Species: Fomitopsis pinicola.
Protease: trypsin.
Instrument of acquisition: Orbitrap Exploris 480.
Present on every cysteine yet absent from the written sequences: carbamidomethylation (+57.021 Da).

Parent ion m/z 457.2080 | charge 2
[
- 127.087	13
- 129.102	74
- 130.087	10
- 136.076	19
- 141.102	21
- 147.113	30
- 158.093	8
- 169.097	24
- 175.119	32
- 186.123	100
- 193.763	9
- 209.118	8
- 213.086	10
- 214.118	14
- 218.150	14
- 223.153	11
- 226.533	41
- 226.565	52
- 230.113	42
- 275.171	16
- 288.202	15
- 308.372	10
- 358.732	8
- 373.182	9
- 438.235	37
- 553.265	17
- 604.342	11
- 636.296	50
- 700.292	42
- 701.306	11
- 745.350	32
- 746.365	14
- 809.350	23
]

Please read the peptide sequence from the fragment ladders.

A neutral mass of 912.401 Da follows from the precursor at m/z 457.2080 with charge 2+.

y ions: C-terminus first, starting mass water plus a proton (19.018):
y1 147.113: +128.095 = K
y2 218.150: +71.037 = A
y3 275.171: +57.021 = G
y4 438.235: +163.064 = Y
y5 553.265: +115.030 = D
y6 700.292: +147.027 = M(+15.99)
How far from the last y ion to MH+? 213.12 = tentatively G + R, or N + V, order unknown

These singly charged ions give only part of the sequence: [213.12]M[Oxidation]DYGAK.

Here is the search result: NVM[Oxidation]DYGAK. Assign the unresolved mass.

213.12 = NV (calculated 213.111)
Calculated mass 912.401 Da; observed 912.401 Da.

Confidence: 99%
Assigned peaks: 129.10 -> y1-H2O, 130.09 -> y1-NH3, 136.08 -> immonium Y, 147.11 -> y1, 186.12 -> a2, 214.12 -> b2, 218.15 -> y2, 275.17 -> y3, 438.24 -> y4, 553.27 -> y5, 636.30 -> y6-CH4SO, 700.29 -> y6